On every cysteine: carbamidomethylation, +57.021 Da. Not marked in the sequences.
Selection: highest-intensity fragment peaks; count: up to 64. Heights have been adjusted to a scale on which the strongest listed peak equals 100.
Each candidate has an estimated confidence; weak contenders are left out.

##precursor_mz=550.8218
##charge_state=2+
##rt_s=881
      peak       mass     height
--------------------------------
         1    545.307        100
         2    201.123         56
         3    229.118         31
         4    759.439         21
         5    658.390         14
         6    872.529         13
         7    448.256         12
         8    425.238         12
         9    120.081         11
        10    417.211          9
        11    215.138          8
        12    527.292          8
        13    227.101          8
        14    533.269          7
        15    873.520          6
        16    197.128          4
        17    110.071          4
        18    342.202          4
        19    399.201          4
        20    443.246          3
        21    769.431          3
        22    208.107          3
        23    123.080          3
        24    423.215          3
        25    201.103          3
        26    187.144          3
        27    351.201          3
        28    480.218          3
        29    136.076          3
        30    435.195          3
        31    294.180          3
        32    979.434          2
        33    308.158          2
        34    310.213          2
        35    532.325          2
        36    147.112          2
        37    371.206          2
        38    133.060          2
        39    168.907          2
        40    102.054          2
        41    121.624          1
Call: DLLTIPPGFK
Confidence: 50%
Not ruled out: DLLTLPPGFK 50%
I/L variants: identical fragment masses.
Measured neutral mass: 1099.629 Da
Fragment matches, assuming the first:
  120.08 imm(F)
  147.11 y1
  187.14 internal LT-CO
  197.13 internal LT-H2O
  201.12 a2
  215.14 internal LT
  229.12 b2
  294.18 y2
  342.20 b3
  351.20 y3
  399.20 internal PPGF
  425.24 b4-H2O
  443.25 b4
  448.26 y4
  545.31 y5
  658.39 y6
  759.44 y7
  872.53 y8

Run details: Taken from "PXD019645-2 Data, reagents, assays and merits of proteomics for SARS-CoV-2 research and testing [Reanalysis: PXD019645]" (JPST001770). Digestion of the proteins employed trypsin. Mass spectrometer used: Orbitrap Fusion Lumos.